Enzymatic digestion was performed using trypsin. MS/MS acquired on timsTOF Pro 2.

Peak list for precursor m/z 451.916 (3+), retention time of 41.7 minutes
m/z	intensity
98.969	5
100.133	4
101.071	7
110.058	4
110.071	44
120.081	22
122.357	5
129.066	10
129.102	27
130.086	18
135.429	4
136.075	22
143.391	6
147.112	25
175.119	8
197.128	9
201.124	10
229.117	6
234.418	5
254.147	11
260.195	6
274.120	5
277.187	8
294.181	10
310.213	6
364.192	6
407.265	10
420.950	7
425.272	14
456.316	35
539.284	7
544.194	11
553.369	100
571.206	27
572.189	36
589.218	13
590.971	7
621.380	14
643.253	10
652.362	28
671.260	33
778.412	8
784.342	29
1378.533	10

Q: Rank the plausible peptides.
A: QC[+57.0215]YHVIPPVLK
Est. probability: 99%

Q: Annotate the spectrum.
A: a1 = 101.071, immonium H = 110.071, y1-H2O = 129.102, y1-NH3 = 130.086, immonium Y = 136.075, y1 = 147.112, internal PV = 197.128, y2 = 260.195, y5++ = 277.187, internal PPV = 294.181, internal VIP = 310.213, internal VIPP = 407.265, y4 = 456.316, y5 = 553.369, b4-H2O = 571.206, b4-NH3 = 572.189, b4 = 589.218, b5-NH3 = 671.260, b6-NH3 = 784.342

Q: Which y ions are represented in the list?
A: y1, y2, y4 and y5.